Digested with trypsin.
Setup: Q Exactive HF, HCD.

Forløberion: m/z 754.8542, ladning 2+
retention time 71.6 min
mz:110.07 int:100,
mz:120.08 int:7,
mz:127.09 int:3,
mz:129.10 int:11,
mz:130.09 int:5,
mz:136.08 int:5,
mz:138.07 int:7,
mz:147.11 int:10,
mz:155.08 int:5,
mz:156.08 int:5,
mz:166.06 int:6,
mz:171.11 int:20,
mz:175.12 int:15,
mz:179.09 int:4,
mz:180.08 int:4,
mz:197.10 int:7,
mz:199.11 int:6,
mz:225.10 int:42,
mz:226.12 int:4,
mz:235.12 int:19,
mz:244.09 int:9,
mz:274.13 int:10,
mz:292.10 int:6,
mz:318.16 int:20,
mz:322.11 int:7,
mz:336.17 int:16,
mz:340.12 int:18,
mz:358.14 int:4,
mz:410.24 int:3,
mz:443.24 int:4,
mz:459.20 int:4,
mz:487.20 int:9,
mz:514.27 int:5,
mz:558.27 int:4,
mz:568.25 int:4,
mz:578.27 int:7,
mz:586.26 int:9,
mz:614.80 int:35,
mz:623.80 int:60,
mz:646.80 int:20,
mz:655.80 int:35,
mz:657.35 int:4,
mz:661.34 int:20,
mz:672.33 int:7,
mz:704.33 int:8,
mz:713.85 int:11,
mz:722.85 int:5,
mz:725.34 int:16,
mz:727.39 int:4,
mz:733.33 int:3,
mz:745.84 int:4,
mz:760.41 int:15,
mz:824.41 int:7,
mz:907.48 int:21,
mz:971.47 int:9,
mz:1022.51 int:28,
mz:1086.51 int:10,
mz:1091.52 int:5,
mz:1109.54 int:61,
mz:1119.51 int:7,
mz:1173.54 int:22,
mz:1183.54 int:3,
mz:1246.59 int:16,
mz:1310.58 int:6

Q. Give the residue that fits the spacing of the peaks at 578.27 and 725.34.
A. It works out to 147.07, which fits phenylalanine (F) (residue mass 147.07).

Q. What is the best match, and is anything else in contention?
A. TPHSDFVFANAM[+15.9949]R
Conf.: 0.99

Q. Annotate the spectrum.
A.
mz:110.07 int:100 [immonium H],
mz:120.08 int:7 [immonium F],
mz:127.09 int:3 [?],
mz:129.10 int:11 [?],
mz:130.09 int:5 [?],
mz:136.08 int:5 [?],
mz:138.07 int:7 [?],
mz:147.11 int:10 [?],
mz:155.08 int:5 [?],
mz:156.08 int:5 [?],
mz:166.06 int:6 [?],
mz:171.11 int:20 [a2],
mz:175.12 int:15 [y1],
mz:179.09 int:4 [?],
mz:180.08 int:4 [?],
mz:197.10 int:7 [?],
mz:199.11 int:6 [b2],
mz:225.10 int:42 [?],
mz:226.12 int:4 [?],
mz:235.12 int:19 [?],
mz:244.09 int:9 [?],
mz:274.13 int:10 [?],
mz:292.10 int:6 [?],
mz:318.16 int:20 [b3-H2O],
mz:322.11 int:7 [?],
mz:336.17 int:16 [b3],
mz:340.12 int:18 [HSD internal],
mz:358.14 int:4 [?],
mz:410.24 int:3 [?],
mz:443.24 int:4 [y4-CH4SO],
mz:459.20 int:4 [?],
mz:487.20 int:9 [HSDF internal],
mz:514.27 int:5 [y5-CH4SO],
mz:558.27 int:4 [?],
mz:568.25 int:4 [?],
mz:578.27 int:7 [y5],
mz:586.26 int:9 [?],
mz:614.80 int:35 [?],
mz:623.80 int:60 [y11-CH4SO++],
mz:646.80 int:20 [y11-H2O++],
mz:655.80 int:35 [y11++],
mz:657.35 int:4 [?],
mz:661.34 int:20 [y6-CH4SO],
mz:672.33 int:7 [y12-CH4SO++],
mz:704.33 int:8 [y12++],
mz:713.85 int:11 [?],
mz:722.85 int:5 [precursor-CH4SO++],
mz:725.34 int:16 [y6],
mz:727.39 int:4 [?],
mz:733.33 int:3 [?],
mz:745.84 int:4 [precursor-H2O++],
mz:760.41 int:15 [y7-CH4SO],
mz:824.41 int:7 [y7],
mz:907.48 int:21 [y8-CH4SO],
mz:971.47 int:9 [y8],
mz:1022.51 int:28 [y9-CH4SO],
mz:1086.51 int:10 [y9],
mz:1091.52 int:5 [?],
mz:1109.54 int:61 [y10-CH4SO],
mz:1119.51 int:7 [?],
mz:1173.54 int:22 [y10],
mz:1183.54 int:3 [?],
mz:1246.59 int:16 [y11-CH4SO],
mz:1310.58 int:6 [y11]